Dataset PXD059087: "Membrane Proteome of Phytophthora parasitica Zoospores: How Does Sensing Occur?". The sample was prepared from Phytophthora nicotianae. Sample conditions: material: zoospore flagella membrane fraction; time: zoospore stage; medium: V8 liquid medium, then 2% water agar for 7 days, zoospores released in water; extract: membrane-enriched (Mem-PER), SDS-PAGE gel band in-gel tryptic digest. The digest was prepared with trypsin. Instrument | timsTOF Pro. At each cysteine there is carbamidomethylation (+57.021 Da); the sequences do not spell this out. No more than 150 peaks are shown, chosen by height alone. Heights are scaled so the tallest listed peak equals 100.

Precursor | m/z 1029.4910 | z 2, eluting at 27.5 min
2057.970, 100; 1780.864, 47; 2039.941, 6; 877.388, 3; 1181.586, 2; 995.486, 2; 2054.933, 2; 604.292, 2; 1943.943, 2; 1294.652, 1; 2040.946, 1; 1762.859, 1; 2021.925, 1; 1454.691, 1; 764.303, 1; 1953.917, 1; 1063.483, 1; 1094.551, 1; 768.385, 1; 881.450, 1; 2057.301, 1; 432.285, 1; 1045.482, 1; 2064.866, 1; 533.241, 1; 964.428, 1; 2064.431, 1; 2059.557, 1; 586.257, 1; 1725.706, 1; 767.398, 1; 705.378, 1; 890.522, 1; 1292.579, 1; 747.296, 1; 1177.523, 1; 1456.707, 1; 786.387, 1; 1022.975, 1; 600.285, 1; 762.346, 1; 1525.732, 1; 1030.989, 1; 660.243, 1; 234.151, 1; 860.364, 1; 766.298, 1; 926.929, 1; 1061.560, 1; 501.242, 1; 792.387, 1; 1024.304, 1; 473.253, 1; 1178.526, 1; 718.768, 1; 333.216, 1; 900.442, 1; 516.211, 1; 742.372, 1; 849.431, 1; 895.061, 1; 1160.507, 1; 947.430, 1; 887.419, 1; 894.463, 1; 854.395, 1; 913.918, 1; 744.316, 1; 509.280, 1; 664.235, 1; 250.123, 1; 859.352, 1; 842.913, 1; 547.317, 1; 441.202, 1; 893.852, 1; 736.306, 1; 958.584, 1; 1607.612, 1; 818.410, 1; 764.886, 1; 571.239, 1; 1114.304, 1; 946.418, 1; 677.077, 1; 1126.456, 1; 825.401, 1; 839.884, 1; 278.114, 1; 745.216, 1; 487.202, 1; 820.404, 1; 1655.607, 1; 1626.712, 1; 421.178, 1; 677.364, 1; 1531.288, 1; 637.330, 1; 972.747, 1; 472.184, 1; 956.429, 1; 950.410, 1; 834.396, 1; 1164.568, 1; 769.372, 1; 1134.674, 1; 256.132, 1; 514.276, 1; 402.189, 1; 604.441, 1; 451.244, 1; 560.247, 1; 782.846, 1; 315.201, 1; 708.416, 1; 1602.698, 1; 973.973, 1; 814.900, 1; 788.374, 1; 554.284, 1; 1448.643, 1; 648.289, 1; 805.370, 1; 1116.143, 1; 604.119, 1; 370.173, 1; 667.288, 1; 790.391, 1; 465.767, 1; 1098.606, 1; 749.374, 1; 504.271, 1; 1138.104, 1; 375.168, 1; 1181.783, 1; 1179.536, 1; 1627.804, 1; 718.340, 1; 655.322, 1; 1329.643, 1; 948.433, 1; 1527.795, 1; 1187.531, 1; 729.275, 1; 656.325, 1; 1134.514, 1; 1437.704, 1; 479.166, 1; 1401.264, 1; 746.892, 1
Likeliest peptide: NYPGTACISVNNYGDVVSK 90%
PTMs: only the fixed ones
Elemental formula: C88H136N24O31S
Mass error: +7.3 ppm
Matched intensity: 84%
Bonds covered: 14 of 18
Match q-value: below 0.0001
Protein match: Tenascin-X (AM587_10013339, W2J8M9)
Location: 37-55
Observed mass: 2056.967 Da
Residues the ladder does not order: G4-T5, Y13-G14, V17-K19
Peak assignments:
- 2057.970: precursor
- 1780.864: y17
- 877.388: b8
- 1181.586: y11
- 995.486: y9
- 1943.943: y18
- 1294.652: y12
- 1762.859: y17-H2O
- 1454.691: y13
- 764.303: b7
- 1063.483: b10
- 1094.551: y10
- 881.450: y8
- 432.285: y4
- 1045.482: b10-H2O
- 533.241: b5
- 964.428: b9
- 586.257: b6-H2O
- 767.398: y7
- 1177.523: b11
- 600.285: int. PGTACI
- 1525.732: y14
- 860.364: b8-NH3
- 1178.526: b11 13C
- 333.216: y3
- 516.211: b5-NH3
- 1160.507: b11-NH3
- 250.123: a2
- 547.317: y5
- 946.418: b9-H2O
- 278.114: b2
- 487.202: int. PGTAC
- 1626.712: b15
- 1164.568: y11-NH3
- 256.132: int. PGT
- 315.201: y3-H2O
- 805.370: y15-NH3^2+
- 749.374: y7-H2O
- 375.168: b3
- 1179.536: b11 13C2
- 1437.704: y13-NH3